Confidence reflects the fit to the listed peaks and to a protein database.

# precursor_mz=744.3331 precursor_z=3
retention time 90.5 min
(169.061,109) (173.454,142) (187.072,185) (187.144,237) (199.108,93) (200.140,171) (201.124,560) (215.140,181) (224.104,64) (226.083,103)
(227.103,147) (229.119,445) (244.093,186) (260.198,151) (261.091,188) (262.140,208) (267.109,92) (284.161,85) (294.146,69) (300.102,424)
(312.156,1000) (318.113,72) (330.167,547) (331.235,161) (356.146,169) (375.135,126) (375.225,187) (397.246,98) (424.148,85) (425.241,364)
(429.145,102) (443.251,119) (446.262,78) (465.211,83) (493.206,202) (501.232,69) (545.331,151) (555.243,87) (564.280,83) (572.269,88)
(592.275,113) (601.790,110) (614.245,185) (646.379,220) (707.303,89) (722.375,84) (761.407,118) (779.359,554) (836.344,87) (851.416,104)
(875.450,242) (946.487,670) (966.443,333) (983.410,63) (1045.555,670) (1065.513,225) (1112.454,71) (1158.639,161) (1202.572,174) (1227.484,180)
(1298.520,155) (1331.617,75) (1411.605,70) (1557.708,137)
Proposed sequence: EGMENIPEEHVDEFEDALK [very high, 99%]
Elemental formula: C95H143N23O37S | Theoretical neutral mass: 2229.9736 Da | Taxon: Fusobacterium nucleatum
Labelled peaks: y(13)^2+ at 779.359; b(3)-H2O at 300.102; y(8) at 966.443; y(9) at 1065.513; PEEH internal at 493.206; b(2) at 187.072; y(10) at 1202.572; PEE internal at 356.146; y(3) at 331.235; y(2) at 260.198; y(13) at 1557.708; MEN internal at 375.135; PEEHV internal at 592.275; y(10)^2+ at 601.790; b(2)-H2O at 169.061; y(7) at 851.416; b(4)-H2O at 429.145; PEEHVD internal at 707.303; y(6) at 722.375; y(4) at 446.262; y(11) at 1331.617; b(3) at 318.113
Looks chimeric with: DLTIVANDTGLIDK, charge 2, m/z 744.40; its peaks: b(2) at 229.119; y(2) at 262.140; b(3) at 330.167; y(3) at 375.225; b(4) at 443.251; y(5) at 545.331; y(6) at 646.379; y(7) at 761.407; y(8) at 875.450; y(9) at 946.487; y(10) at 1045.555; y(11) at 1158.639

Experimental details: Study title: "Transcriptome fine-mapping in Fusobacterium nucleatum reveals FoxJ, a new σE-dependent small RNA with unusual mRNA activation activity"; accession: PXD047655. The sample was obtained from Fusobacterium nucleatum subsp. nucleatum ATCC 23726. Sample details: strain: ATCC 23726; material: cells; genome: NZ_CP028109.1. The protein sample was treated with trypsin for digestion. For these measurements the instrument was Orbitrap Fusion and fragmentation was done by HCD.